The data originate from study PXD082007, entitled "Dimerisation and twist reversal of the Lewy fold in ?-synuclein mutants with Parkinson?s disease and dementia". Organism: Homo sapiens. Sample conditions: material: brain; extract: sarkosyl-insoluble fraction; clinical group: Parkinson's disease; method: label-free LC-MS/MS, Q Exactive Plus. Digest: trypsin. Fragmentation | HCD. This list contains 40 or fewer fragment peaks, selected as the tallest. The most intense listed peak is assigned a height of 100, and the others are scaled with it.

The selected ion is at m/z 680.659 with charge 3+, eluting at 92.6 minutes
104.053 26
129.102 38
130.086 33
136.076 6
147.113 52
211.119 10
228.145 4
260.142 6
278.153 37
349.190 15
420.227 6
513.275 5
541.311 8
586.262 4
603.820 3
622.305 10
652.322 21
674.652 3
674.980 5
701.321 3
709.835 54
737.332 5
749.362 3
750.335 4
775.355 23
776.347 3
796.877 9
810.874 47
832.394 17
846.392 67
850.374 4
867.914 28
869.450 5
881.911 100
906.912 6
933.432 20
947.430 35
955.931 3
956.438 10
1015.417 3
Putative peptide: ARLAEQAERYDDMAAAMK
ID confidence: 99%
Close rivals: none
PTMs: none
Theoretical neutral mass: 2038.9564 Da
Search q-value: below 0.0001
Neutral mass: 2038.955 Da
Residues whose order the peaks leave open: A1-R2, A4-E5, Q6-E8, Y10-D11
Explained peaks: 104.053 immonium M, 129.102 y1-H2O, 130.086 y1-NH3, 136.076 immonium Y, 147.113 y1, 211.119 b2-NH3, 228.145 b2, 260.142 y2-H2O, 278.153 y2, 349.190 y3, 420.227 y4, 513.275 b9 2+, 541.311 b5, 586.262 y10 2+, 622.305 y6, 652.322 b11 2+, 674.652 precursor-H2O 3+, 674.980 precursor-NH3 3+, 701.321 b12-NH3 2+, 709.835 b12 2+, 737.332 y7, 750.335 y13 2+, 775.355 b13 2+, 810.874 b14 2+, 846.392 b15 2+, 850.374 y15 2+, 869.450 b8, 881.911 b16 2+, 906.912 y16 2+, 947.430 b17 2+, 1015.417 y9